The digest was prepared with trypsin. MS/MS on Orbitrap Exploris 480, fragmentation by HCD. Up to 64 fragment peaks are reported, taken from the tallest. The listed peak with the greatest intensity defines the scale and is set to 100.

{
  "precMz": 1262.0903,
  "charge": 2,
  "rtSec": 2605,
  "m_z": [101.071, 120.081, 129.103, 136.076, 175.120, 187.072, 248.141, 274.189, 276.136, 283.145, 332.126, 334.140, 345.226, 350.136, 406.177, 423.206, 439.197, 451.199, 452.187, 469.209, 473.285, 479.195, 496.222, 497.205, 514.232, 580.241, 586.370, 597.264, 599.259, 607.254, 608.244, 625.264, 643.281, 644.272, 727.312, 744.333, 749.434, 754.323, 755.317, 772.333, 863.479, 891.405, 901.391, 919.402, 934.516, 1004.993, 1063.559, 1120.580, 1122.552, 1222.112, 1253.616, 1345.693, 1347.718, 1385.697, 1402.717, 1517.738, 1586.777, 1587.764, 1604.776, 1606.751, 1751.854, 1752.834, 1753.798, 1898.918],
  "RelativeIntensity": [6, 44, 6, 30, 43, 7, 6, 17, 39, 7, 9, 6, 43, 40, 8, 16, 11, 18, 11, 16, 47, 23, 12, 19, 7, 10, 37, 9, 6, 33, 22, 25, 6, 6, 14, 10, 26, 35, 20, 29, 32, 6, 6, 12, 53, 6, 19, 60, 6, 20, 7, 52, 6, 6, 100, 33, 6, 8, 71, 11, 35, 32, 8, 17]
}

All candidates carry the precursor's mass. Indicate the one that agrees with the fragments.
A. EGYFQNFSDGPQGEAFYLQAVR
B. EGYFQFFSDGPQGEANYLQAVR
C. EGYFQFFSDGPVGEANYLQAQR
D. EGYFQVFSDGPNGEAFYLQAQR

B (EGYFQFFSDGPQGEANYLQAVR).

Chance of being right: 99%
Ion assignments: 101.071 is imm(Q), 120.081 is imm(F), 136.076 is imm(Y), 175.120 is y1+, 187.072 is b2+, 248.141 is FQ-CO internal, 274.189 is y2+, 276.136 is FQ internal, 332.126 is b3-H2O+, 345.226 is y3+, 350.136 is b3+, 423.206 is FQF internal, 439.197 is YFQ internal, 469.209 is a4+, 473.285 is y4+, 479.195 is b4-H2O+, 496.222 is GYFQ internal, 497.205 is b4+, 586.370 is y5+, 597.264 is PQGEAN internal, 607.254 is b5-H2O+, 608.244 is b5-NH3+, 625.264 is b5+, 749.434 is y6+, 754.323 is b6-H2O+, 772.333 is b6+, 863.479 is y7+, 891.405 is a7+, 901.391 is b7-H2O+, 919.402 is b7+, 934.516 is y8+, 1004.993 is y18-H2O++, 1063.559 is y9+, 1120.580 is y10+, 1345.693 is y12+, 1385.697 is y13-NH3+, 1402.717 is y13+, 1517.738 is y14+, 1586.777 is y15-H2O+, 1604.776 is y15+, 1751.854 is y16+, 1898.918 is y17+